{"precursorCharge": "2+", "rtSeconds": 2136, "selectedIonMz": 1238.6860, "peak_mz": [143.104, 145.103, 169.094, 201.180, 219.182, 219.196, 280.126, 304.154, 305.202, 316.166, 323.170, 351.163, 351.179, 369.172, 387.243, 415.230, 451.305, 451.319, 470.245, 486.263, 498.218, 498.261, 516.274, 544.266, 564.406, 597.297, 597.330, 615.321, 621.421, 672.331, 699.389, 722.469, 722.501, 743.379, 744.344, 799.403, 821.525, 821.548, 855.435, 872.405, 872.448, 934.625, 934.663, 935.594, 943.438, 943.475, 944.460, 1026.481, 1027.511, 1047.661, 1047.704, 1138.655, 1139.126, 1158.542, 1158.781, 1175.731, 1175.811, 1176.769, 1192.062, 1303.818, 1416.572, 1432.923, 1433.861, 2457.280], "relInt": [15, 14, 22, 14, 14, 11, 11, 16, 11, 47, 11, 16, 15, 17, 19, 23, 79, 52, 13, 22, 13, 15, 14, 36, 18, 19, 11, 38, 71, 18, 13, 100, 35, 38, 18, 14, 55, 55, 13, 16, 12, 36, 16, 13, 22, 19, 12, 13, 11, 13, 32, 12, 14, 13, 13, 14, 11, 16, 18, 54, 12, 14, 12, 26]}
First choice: EAPAFVEQATEQQILVTGIK[iTRAQ8plex]
Confidence: 99%
Molecular formula: C104[13C]7H182N27[15N]O35; Theoretical neutral mass: 2475.3528 Da; Mass error: +1.9 ppm; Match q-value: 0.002; Order not fixed by the main ion series: E1-A2, P3-A4, F5-V6, T10-E11
Assigned peaks: y4 = 722.469, y3 = 621.421, y5 = 821.548, y9 = 1303.818, y1 = 451.319, PAF internal = 316.166, b6 = 615.321, y6 = 934.625, y7 = 1047.704, PAFV internal = 415.230, b9 = 943.438, b6-H2O = 597.297, b7 = 744.344, PAFVEQ internal = 672.331, y2 = 564.406, b4 = 369.172, b8 = 872.405, b4-H2O = 351.163, b10-H2O = 1026.481, y18(2+) = 1138.655, b3-H2O = 280.126

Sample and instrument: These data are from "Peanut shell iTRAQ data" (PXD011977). Biological source: Arachis hypogaea. iTRAQ-labelled peptides pooled, fractionated by high-pH (pH 9.8) reversed-phase HPLC on a Prominence system, fractions analysed on a TripleTOF 5600. Conditions of this sample: run type: fraction series; material: shell; extract: high-pH reversed-phase peptide fraction; itraq channels: mixed treatment conditions. The proteins had been digested by trypsin. For these measurements the instrument was TripleTOF 5600.